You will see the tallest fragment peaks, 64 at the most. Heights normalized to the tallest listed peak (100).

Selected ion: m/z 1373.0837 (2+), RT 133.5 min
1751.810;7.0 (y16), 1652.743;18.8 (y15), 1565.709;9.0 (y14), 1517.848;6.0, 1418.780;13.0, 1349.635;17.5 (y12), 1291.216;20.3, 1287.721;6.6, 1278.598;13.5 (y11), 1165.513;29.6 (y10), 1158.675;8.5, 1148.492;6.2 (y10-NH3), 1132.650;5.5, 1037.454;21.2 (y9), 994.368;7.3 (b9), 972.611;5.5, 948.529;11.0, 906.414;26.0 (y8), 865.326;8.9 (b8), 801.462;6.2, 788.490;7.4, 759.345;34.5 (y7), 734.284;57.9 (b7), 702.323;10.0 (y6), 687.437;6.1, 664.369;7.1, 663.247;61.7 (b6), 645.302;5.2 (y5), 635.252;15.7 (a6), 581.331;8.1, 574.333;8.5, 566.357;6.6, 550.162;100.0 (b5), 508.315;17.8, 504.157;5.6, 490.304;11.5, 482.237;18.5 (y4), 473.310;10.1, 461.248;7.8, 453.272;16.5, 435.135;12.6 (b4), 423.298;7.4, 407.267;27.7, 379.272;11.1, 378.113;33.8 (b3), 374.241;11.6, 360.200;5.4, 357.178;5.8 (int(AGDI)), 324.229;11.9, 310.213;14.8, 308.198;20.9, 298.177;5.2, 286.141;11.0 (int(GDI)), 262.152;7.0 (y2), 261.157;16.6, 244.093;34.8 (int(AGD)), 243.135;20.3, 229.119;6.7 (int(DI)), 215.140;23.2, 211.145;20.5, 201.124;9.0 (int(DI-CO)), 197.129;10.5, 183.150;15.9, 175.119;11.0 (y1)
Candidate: C(+39.99)YAGDIAMEVSSEAIQMFGGYGYSR
Confidence in the match: 70%
Also possible: none of these 30%
Precursor neutral mass: 2744.153 Da

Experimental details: Organism of origin: Fusobacterium nucleatum subsp. nucleatum ATCC 23726. The sample: strain: ATCC 23726; material: cells; genome: NZ_CP028109.1. Protease for the digest: trypsin. Fragmentation by HCD; spectra measured on Orbitrap Fusion.